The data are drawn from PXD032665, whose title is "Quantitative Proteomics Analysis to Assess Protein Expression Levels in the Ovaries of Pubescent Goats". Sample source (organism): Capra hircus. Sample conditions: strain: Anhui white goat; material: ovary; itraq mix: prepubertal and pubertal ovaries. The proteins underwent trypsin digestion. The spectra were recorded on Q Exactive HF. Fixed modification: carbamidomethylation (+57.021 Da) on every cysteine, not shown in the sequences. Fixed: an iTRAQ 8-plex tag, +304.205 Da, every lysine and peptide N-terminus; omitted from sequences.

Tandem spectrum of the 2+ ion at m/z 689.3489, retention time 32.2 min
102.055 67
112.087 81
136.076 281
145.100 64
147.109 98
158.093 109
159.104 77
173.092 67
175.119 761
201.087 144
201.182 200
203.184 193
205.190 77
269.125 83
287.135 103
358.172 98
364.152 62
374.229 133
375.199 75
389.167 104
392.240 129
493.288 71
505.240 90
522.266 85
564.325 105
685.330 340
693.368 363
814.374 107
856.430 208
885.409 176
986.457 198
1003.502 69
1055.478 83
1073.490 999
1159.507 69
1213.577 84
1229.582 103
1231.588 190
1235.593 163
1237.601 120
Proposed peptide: STAEYFAER
Confidence in the match: 99%
Modified residues: only the fixed ones
Chemical formula: C54[13C]7H92N15[15N]O20
Calculated monoisotopic mass: 1376.6879 Da
Mass error: -3.4 ppm
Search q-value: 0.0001
Measured neutral mass: 1376.683 Da
Residues the ladder does not order: A7-E8
Matched peaks: 102.055 -> Imm-E | 112.087 -> Imm-R-NH3 | 136.076 -> Imm-Y | 158.093 -> y(1)-NH3 | 173.092 -> internal-TA | 175.119 -> y(1) | 201.087 -> internal-AE | 287.135 -> y(2)-NH3 | 358.172 -> y(3)-NH3 | 364.152 -> internal-AEY | 375.199 -> y(3) | 392.240 -> b(1) | 493.288 -> b(2) | 505.240 -> y(4)-NH3 | 522.266 -> y(4) | 564.325 -> b(3) | 685.330 -> y(5) | 693.368 -> b(4) | 814.374 -> y(6) | 856.430 -> b(5) | 885.409 -> y(7) | 986.457 -> y(8) | 1003.502 -> b(6)